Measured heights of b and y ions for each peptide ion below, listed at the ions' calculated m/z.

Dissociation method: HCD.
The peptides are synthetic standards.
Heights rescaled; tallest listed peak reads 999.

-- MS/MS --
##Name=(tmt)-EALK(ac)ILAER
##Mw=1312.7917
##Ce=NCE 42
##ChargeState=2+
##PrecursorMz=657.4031
No.,Mass,norm. int.,assignment
1,175.119,999,y1
2,304.162,50,y2
3,357.223,140,b4^2
4,359.213,290,b1
5,375.199,80,y3
6,413.765,30,b5^2
7,430.250,220,b2
8,488.283,90,y4
9,543.334,230,b3
10,601.367,70,y5
11,713.440,569,b4
12,771.472,60,y6
13,826.524,240,b5
14,884.556,60,y7
15,939.608,60,b6
16,955.594,160,y8
17,1010.645,30,b7

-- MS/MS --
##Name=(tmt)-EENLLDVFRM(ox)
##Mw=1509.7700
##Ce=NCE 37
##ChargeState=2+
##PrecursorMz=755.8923
No.,Mass,norm. int.,assignment
1,166.053,20,y1
2,359.213,130,b1
3,488.255,120,b2
4,568.291,120,y4
5,602.298,200,b3
6,673.369,170,b9^2
7,683.318,10,y5
8,715.382,390,b4
9,796.402,10,y6
10,828.466,160,b5
11,943.493,999,b6
12,1023.529,10,y8
13,1042.562,240,b7
14,1152.572,10,y9
15,1189.630,120,b8

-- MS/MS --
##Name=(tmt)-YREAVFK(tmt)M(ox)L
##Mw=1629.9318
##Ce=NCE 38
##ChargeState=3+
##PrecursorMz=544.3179
No.,Mass,norm. int.,assignment
1,132.102,263,y1
2,275.171,946,b2^2
3,279.137,368,y2
4,339.692,999,b3^2
5,375.211,736,b4^2
6,392.235,53,y4^2
7,393.234,421,b1
8,424.745,683,b5^2
9,498.279,579,b6^2
10,549.335,53,b2
11,619.860,53,y8^2
12,636.395,421,y3
13,676.908,421,b7^2
14,749.414,158,b4
15,783.464,368,y4
16,848.483,315,b5
17,995.551,368,b6

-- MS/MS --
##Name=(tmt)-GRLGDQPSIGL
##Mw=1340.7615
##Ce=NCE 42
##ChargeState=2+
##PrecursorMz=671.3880
No.,Mass,norm. int.,assignment
1,132.102,50,y1
2,189.123,80,y2
3,287.192,10,b1
4,302.207,20,y3
5,364.716,999,b5^2
6,428.746,200,b6^2
7,443.293,30,b2
8,477.272,150,b7^2
9,486.292,30,y5
10,520.788,350,b8^2
11,577.330,30,b9^2
12,605.841,40,b10^2
13,613.398,20,b4
14,728.425,280,b5
15,856.484,60,b6
16,1040.569,40,b8

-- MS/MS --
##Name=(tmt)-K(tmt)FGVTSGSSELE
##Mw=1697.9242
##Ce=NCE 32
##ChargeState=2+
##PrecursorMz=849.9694
No.,Mass,norm. int.,assignment
1,148.060,60,y1
2,261.145,110,y2
3,539.837,90,b6^2
4,568.347,150,b7^2
5,587.428,100,b1
6,611.863,280,b8^2
7,655.379,330,b9^2
8,719.901,999,b10^2
9,734.497,30,b2
10,776.443,260,b11^2
11,791.518,50,b3
12,890.586,70,b4
13,991.634,50,b5
14,1078.666,20,b6
15,1135.688,30,b7
16,1222.720,40,b8
17,1309.752,20,b9
18,1438.794,30,b10

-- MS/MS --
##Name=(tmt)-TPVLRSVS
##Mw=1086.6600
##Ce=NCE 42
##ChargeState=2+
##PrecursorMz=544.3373
No.,Mass,norm. int.,assignment
1,106.050,40,y1
2,205.118,110,y2
3,331.218,819,b1
4,398.766,569,b5^2
5,442.282,240,b6^2
6,448.251,80,y4
7,491.816,120,b7^2
8,527.339,999,b3
9,561.336,100,y5
10,640.423,350,b4
11,660.404,100,y6
12,757.457,879,y7

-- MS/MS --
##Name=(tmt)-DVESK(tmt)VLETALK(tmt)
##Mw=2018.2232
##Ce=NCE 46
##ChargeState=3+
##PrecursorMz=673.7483
No.,Mass,norm. int.,assignment
1,345.197,989,b1
2,376.276,999,y1
3,444.266,290,b2
4,489.360,490,y2
5,509.303,390,b5^2
6,558.837,240,b6^2
7,560.397,240,y3
8,573.308,509,b3
9,615.379,170,b7^2
10,660.340,190,b4
11,661.445,280,y4
12,679.900,300,b8^2
13,730.424,190,b9^2
14,765.943,50,b10^2
15,790.487,190,y5
16,838.024,50,y11^2
17,903.571,240,y6
18,1002.640,150,y7
19,1017.598,70,b5
20,1116.667,70,b6
21,1229.751,50,b7
22,1358.793,50,b8